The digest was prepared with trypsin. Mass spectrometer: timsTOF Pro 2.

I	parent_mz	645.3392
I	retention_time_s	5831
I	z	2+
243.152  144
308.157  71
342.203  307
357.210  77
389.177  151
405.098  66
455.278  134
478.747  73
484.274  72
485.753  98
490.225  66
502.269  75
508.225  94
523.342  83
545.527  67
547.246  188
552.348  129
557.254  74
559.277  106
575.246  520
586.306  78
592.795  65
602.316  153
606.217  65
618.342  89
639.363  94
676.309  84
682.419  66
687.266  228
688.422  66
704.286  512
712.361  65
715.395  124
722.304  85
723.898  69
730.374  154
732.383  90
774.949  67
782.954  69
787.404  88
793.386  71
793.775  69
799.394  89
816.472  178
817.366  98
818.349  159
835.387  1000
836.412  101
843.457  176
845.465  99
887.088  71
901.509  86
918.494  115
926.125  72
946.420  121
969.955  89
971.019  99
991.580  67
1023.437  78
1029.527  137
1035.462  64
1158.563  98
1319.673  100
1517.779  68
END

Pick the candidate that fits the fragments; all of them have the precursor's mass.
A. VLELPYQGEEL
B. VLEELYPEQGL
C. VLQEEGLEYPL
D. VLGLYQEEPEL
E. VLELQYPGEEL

Choice A (VLELPYQGEEL). Looking at matched b and y ions, we get 8 for A, 2 for B, 1 for C, 2 for D and 6 for E.

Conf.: 0.99
Peaks accounted for: 835.387 [y7], 342.203 [b3], 455.278 [b4], 552.348 [b5], 715.395 [b6], 843.457 [b7], 1029.527 [b9], 1158.563 [b10], 557.254 [y5-H2O], 817.366 [y7-H2O], 818.349 [y7-NH3], 502.269 [int LPYQ], 575.246 [int PYQGE], 704.286 [int PYQGEE]